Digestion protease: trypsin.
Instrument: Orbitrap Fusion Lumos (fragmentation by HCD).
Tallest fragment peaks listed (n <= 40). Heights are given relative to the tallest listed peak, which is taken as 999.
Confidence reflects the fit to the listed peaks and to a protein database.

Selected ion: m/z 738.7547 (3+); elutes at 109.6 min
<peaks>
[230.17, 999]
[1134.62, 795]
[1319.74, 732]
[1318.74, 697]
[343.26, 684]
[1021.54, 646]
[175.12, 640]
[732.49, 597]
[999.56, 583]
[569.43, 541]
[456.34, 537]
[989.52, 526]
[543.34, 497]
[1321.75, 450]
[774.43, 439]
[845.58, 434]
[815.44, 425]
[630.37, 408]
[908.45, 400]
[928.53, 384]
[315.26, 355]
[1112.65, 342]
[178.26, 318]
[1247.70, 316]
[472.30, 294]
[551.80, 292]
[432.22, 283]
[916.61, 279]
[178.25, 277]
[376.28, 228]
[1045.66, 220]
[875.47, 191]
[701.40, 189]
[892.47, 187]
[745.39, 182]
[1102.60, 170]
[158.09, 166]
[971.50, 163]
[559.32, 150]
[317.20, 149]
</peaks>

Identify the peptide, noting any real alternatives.
(tmt)-TISDQTNLLALNAAIEAAR
Reliability: 98%
Other contenders: none found

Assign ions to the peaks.
175.12 (y1) | 317.20 (y3) | 559.32 (y5) | 630.37 (y6) | 701.40 (y7) | 815.44 (y8) | 928.53 (y9) | 999.56 (y10) | 1112.65 (y11) | 774.43 (b5) | 875.47 (b6) | 989.52 (b7) | 1102.60 (b8) | 158.09 (y1-NH3) | 971.50 (b7-H2O) | 230.17 (whole tag)

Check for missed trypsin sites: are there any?
There are none.

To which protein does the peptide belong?
Methyl-accepting chemotaxis sensory transducer (Dhaf_1111, B8FZU7), residues 313 to 331.

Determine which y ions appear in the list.
y1, y3, y5, y6, y7, y8, y9, y10 and y11.